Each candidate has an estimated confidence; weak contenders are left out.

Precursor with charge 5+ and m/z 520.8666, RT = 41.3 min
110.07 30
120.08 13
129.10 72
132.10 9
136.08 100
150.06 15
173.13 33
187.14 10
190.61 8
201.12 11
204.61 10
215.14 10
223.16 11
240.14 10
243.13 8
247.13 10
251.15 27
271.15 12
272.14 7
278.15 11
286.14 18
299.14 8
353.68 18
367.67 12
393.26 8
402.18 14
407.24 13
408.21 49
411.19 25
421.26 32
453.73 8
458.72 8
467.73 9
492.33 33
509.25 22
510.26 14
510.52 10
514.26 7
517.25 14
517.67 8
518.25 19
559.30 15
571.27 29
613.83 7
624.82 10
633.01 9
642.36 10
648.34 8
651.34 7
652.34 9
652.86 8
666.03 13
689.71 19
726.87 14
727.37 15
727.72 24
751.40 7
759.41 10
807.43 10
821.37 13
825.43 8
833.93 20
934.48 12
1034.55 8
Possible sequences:
  NRHYYSITINYRKNELEQKM (confident)
Elemental formula: C114H178N34O34S | Calculated mass: 2599.2965 Da | Intensity explained: 52% | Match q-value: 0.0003 | Organism: Homo sapiens | Neutral mass: 2599.297 Da | Stretches of unproven order: N1-R2, N10-R12, K13-E15, L16-Q18
Peak annotations: 110.07 H immonium | 136.08 Y immonium | 150.06 y1 | 173.13 internal SI-CO | 187.14 internal IT-CO | 201.12 internal SI | 204.61 b3^2 | 215.14 internal IT | 243.13 internal EL | 271.15 b2 | 278.15 y2 | 286.14 b4^2 | 367.67 b5^2 | 402.18 b6-H2O^2 | 408.21 b3 | 411.19 b6^2 | 458.72 b7-H2O^2 | 467.73 b7^2 | 509.25 b8-H2O^2 | 510.26 y8^2 | 518.25 b8^2 | 571.27 b4 | 648.34 y5 | 726.87 y11^2 | 727.37 y11^2 isotope | 821.37 b6 | 825.43 y13-NH3^2 | 833.93 y13^2

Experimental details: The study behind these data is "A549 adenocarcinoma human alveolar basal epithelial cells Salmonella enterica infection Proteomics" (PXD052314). The study covers Escherichia coli and Homo sapiens. Sample conditions: strain: A549; material: cells. No digest: the peptides were measured without adding a protease. Recorded with HCD fragmentation (instrument: Orbitrap Exploris 480).